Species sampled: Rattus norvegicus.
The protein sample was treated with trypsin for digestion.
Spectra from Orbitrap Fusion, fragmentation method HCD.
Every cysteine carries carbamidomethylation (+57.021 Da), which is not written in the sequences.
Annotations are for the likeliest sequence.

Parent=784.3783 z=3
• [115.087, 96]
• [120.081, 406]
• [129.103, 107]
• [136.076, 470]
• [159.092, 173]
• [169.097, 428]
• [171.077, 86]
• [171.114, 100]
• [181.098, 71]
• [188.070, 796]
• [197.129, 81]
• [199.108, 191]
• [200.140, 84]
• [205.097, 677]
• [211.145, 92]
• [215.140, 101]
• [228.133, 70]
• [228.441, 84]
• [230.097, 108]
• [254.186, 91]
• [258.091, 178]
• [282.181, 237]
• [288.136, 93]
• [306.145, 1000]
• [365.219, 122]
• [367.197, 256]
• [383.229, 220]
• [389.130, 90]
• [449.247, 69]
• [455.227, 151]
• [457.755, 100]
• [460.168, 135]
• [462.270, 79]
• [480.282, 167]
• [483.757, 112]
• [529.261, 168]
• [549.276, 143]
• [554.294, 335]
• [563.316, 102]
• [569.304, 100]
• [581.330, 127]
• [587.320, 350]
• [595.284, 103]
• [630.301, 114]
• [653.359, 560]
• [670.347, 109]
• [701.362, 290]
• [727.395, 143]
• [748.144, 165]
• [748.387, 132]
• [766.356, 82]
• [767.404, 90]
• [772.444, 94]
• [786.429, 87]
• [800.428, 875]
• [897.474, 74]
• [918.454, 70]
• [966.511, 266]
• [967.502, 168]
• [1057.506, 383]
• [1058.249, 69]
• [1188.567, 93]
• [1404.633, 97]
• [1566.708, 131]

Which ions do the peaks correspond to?
306.15 y2+, 800.43 b9+, 205.10 y1+, 653.36 b8+, 136.08 imm Y, 169.10 internal-PA, 120.08 imm F, 1057.51 b11+, 587.32 y5+, 554.29 b7+, 367.20 internal-PTPA, 282.18 internal-PAI, 383.23 internal-TPAI, 199.11 internal-PT, 258.09 internal-PC, 159.09 imm W, 480.28 internal-PTPAI, 455.23 internal-PAGSAA, 460.17 internal-PCMA, 1566.71 b16+, 581.33 internal-PTPAIT, 670.35 y6-H2O+, 230.10 internal-PC-CO, 215.14 internal-IT, 171.11 internal-AV, 569.30 y5-H2O+, 1188.57 b12+, 288.14 y2-H2O+, 767.40 y7-H2O+, 389.13 internal-PCM, 197.13 b2+, 897.47 b10+, 181.10 internal-PT-H2O

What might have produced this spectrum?
VPAGSAAVFPCMASGYPTPAITW
Probability correct: 98%
Lower-ranked matches: none close

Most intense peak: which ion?
The m/z 306.145 peak is y2+, meaning the last 2 residues (TW), charge 1+.